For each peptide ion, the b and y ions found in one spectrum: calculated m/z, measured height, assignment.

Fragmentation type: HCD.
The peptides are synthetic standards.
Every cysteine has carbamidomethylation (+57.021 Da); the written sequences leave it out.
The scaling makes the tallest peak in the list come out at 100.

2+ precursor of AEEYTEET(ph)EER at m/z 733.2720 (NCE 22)
175.1190 11 y1
201.0870 64 b2
304.1616 9 y2
330.1296 64 b3
433.2041 8 y3
487.1791 6 y7++
493.1929 31 b4
568.7108 13 y8++
594.2406 19 b5
614.2181 18 y4
633.2321 58 y9++
697.7534 8 y10++
723.2832 10 b6
743.2607 30 y5
852.3257 8 b7
872.3033 31 y6
973.3510 100 y7
1136.4143 67 y8
1265.4569 37 y9
1291.4249 5 b10

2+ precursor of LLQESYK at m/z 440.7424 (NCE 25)
147.1128 2 y1
227.1754 25 b2
310.1761 3 y2
327.6583 3 y5++
355.2340 2 b3
384.2003 7 y6++
397.2082 7 y3
526.2507 14 y4
654.3093 100 y5
767.3934 42 y6

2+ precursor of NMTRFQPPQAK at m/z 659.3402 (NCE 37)
147.1128 33 y1
218.1499 24 y2
246.0907 12 b2
389.6869 12 b6++
438.2133 16 b7++
443.2613 27 y4
486.7396 7 b8++
503.2395 12 b4
540.3140 43 y5
650.3079 18 b5
778.3665 100 b6
875.4193 9 b7
1100.5305 16 b9
1171.5677 7 b10

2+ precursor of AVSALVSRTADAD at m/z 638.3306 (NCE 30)
134.0448 21 y1
171.1128 44 b2
205.0819 20 y2
258.1448 16 b3
329.1819 16 b4
442.2660 23 b5
648.2947 11 y6
735.3268 91 y7
784.4676 10 b8
834.3952 100 y8
947.4792 47 y9
956.5524 18 b10
1018.5164 20 y10
1071.5793 17 b11
1105.5483 70 y11

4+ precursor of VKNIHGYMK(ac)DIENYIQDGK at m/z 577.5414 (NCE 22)
147.1128 1 y1
204.1343 6 y2
224.1135 2 y4++
228.1707 1 b2
280.6556 5 y5++
319.1612 11 y3
362.1872 6 y6++
410.2096 22 b10+++
419.2087 10 y7++
447.2198 44 y4
447.9043 4 b11+++
472.2446 3 b8++
483.7300 3 y8++
490.9185 14 b12+++
528.9328 8 b13+++
557.2973 13 b9++
560.3038 53 y5
583.2872 15 b14+++
592.3566 2 b5
614.8108 100 b10++
671.3528 49 b11++
723.3672 24 y6
735.8741 38 b12++
792.8956 53 b13++
837.4101 39 y7
874.4272 27 b14++
930.9693 3 b15++
966.4527 11 y8

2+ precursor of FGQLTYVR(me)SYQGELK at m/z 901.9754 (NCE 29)
147.1128 49 y1
205.0972 10 b2
260.1969 100 y2
333.1557 80 b3
389.2395 9 y3
446.2609 43 y4
547.2875 5 b5
574.3195 17 y5
679.3591 17 y11++
707.8593 4 b12++
710.3508 4 b6
735.9012 25 y12++
737.3828 8 y6
772.3806 27 b13++
799.9305 17 y13++
824.4149 14 y7
828.4412 26 y14++
979.5359 12 b8
994.5316 22 y8
1066.5680 4 b9
1093.6000 17 y9
1229.6313 22 b10
1256.6633 24 y10
1357.7111 65 y11
1414.7114 5 b12
1470.7952 16 y12
1543.7540 56 b13
1656.8380 18 b14

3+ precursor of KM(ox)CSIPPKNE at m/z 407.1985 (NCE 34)
148.0604 16 y1
262.1034 7 y2
276.1376 5 b2
292.6556 33 y5++
390.1983 8 y3
436.1683 7 b3
487.2511 38 y4
523.2003 31 b4
584.3038 100 y5
636.2844 6 b5

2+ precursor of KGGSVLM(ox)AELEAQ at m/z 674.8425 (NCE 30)
147.0764 100 y1
218.1135 72 y2
345.1862 4 b7++
347.1561 4 y3
380.7047 1 b8++
429.2456 5 b5
445.2260 12 b9++
460.2402 4 y4
501.7681 8 b10++
542.3297 8 b6
566.2894 8 b11++
689.3651 11 b7
760.4022 9 b8
889.4448 27 b9
1002.5289 21 b10
1019.5078 7 y9
1131.5714 41 b11
1202.6085 32 b12